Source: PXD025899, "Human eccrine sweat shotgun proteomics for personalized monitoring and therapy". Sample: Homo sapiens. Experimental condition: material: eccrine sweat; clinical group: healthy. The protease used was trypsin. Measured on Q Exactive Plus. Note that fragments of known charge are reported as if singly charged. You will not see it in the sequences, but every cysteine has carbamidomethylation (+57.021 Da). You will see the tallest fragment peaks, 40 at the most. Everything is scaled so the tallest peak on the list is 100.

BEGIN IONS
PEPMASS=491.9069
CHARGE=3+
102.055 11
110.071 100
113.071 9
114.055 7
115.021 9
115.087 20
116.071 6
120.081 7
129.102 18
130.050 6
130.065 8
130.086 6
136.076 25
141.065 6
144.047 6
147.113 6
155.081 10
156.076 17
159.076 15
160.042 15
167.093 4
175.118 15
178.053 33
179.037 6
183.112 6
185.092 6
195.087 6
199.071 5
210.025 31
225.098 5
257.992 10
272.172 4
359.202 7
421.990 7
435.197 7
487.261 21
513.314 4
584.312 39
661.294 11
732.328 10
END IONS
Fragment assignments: [(175.118, "y1 +R"), (359.202, "y3 +PS"), (487.261, "y5 +GA"), (584.312, "y6 +P"), (435.197, "b3 +YRD"), (661.294, "b5 +PE"), (732.328, "b6 +A"), (102.055, "E immonium"), (136.076, "Y immonium")]
Match: YRDPEAASPGAPSR, 99%
Mods: none; Chemical formula: C62H96N20O22; Precursor mass error: -1.3 ppm; Explained intensity: 27%; Protein match: Synaptotagmin-7 (SYT7, O43581); Protein positions: 2-15; Species: Homo sapiens; Residues whose order the peaks leave open: Y1-D3, P4-E5, A7-S8, G10-A11, P12-S13